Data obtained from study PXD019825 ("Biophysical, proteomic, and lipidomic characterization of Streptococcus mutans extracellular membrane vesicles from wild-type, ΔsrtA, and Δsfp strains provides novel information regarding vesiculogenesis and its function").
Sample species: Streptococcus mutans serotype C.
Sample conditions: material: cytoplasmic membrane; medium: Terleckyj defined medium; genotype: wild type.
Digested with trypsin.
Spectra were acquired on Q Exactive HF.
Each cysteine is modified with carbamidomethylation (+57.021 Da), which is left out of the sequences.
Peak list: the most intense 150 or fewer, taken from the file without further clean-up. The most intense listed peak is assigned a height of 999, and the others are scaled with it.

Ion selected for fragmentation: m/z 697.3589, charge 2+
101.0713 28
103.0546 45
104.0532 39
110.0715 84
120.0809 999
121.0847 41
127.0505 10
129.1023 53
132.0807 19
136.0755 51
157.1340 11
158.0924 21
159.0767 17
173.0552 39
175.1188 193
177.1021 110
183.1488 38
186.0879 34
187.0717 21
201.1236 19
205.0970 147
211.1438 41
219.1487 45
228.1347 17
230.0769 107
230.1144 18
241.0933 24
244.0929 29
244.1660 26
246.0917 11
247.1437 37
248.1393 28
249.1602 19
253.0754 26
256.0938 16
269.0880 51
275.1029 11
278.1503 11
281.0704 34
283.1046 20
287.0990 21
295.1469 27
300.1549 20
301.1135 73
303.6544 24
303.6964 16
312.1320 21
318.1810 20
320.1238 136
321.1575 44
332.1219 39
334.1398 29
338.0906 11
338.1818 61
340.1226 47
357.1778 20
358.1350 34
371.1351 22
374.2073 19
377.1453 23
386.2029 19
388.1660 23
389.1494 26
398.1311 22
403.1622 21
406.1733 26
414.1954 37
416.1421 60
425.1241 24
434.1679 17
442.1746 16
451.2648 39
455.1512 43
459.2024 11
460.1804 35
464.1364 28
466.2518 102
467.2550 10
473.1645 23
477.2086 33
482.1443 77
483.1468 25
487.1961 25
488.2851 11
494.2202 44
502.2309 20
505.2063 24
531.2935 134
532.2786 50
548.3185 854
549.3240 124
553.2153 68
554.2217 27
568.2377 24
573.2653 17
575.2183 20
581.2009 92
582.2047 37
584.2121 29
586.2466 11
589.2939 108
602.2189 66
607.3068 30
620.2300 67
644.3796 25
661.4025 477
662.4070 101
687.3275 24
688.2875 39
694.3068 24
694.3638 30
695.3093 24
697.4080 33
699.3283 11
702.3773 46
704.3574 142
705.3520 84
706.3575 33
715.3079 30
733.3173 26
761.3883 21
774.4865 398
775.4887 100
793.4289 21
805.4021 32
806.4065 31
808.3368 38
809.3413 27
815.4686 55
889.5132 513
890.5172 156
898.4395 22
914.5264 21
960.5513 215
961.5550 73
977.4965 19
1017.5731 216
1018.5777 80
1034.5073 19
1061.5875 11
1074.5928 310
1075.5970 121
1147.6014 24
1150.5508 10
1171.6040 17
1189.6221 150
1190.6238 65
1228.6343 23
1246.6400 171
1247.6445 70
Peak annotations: 175.1188 -> y1; 338.1818 -> y2; 451.2648 -> y3; 548.3185 -> y4; 661.4025 -> y5; 774.4865 -> y6; 889.5132 -> y7; 960.5513 -> y8; 1017.5731 -> y9; 1074.5928 -> y10; 1189.6221 -> y11; 1246.6400 -> y12; 205.0970 -> b2; 320.1238 -> b3; 377.1453 -> b4; 434.1679 -> b5; 505.2063 -> b6; 620.2300 -> b7; 733.3173 -> b8; 158.0924 -> y1-NH3; 321.1575 -> y2-NH3; 531.2935 -> y4-NH3; 644.3796 -> y5-NH3; 1171.6040 -> y11-H2O; 1228.6343 -> y12-H2O; 487.1961 -> b6-H2O; 602.2189 -> b7-H2O; 715.3079 -> b8-H2O; 177.1021 -> a2; 406.1733 -> a5; 477.2086 -> a6; 159.0767 -> int. AD-CO; 173.0552 -> int. GD; 183.1488 -> int. LP-CO; 186.0879 -> int. GGA; 187.0717 -> int. AD; 211.1438 -> int. LP; 230.0769 -> int. GDG; 244.0929 -> int. GAD; 287.0990 -> int. GDGG; 300.1549 -> int. ADI; 301.1135 -> int. DGGA; 357.1778 -> int. GADI; 374.2073 -> int. PLY; 120.0809 -> immonium F; 136.0755 -> immonium Y; 121.0847 -> immonium F iso1; 549.3240 -> y4 iso1; 662.4070 -> y5 iso1; 775.4887 -> y6 iso1; 890.5172 -> y7 iso1; 961.5550 -> y8 iso1; 1018.5777 -> y9 iso1; 1075.5970 -> y10 iso1; 1190.6238 -> y11 iso1; 1247.6445 -> y12 iso1
Putative IDs:
* FGDGGADILPLYR - 99%
Modifications: none | Precursor error: -0.4 ppm | Bond coverage: 12 of 12 | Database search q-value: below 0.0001 | From protein: NH(3)-dependent NAD(+) synthetase (nadE, Q8CWY4) | Protein's organism: Streptococcus mutans | Residues the ladder does not order: none
Looks chimeric with: ALHDNFSIKEGLM[+15.9949]TTIHAYTGDQMVLDGPHR (5+), giving 466.2518 -> y4; 694.3638 -> y6; 793.4289 -> y7; 898.4395 -> b8